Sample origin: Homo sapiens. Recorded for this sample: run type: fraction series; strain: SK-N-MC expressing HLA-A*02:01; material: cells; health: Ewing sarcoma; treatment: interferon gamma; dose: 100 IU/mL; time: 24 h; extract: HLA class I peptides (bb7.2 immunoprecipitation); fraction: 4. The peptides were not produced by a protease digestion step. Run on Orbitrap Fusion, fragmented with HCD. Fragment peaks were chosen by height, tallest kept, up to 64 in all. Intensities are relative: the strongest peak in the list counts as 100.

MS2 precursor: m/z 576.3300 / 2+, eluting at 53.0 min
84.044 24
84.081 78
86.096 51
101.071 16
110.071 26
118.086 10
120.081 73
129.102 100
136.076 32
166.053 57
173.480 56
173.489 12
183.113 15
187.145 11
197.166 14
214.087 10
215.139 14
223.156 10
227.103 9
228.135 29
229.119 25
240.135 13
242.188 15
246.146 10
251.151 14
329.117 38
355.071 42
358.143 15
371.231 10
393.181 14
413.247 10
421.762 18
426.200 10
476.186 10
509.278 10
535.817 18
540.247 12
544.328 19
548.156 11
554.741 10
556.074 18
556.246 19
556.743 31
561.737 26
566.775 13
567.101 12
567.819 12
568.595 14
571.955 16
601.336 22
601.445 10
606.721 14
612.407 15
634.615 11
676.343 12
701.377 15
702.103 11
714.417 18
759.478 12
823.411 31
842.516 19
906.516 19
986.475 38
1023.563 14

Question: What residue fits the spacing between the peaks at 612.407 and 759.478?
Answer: The gap comes to 147.071. The residue that fits is phenylalanine (F), residue mass 147.068.

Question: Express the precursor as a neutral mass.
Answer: With 1.00728 as the proton mass, (m/z − 1.00728) × 2 = 1150.645 Da.

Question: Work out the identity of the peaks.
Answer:
mz,ion
118.086,y1 +V
246.146,y2 +Q
393.181,y3 +M[+15.9949]
540.247,y4 +F
1023.563,y8
242.188,b2 +KL
612.407,b5 +KEI
759.478,b6 +F
906.516,b7 +M[+15.9949]
228.135,y2-H2O
229.119,y2-NH3
371.231,b6-H2O^2
842.516,b7-CH4SO
509.278,b8-NH3^2
544.328,precursor-CH4SO^2
567.819,precursor-NH3^2
84.044,imm(E-H2O)
84.081,imm(K-NH3)
86.096,imm(L/I)
101.071,imm(Q)
120.081,imm(F)

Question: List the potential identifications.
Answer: KLKEIFM[+15.9949]QV
Confidence: high

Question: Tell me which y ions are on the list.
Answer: y1, y2, y3, y4 and y8.

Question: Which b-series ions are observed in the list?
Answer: b2, b5, b6 and b7.

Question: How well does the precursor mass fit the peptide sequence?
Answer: The computed m/z is 576.3283; the error is therefore +3.0 ppm.

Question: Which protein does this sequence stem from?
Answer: Myosin-10 (MYH10, P35580), residues 1850 to 1858.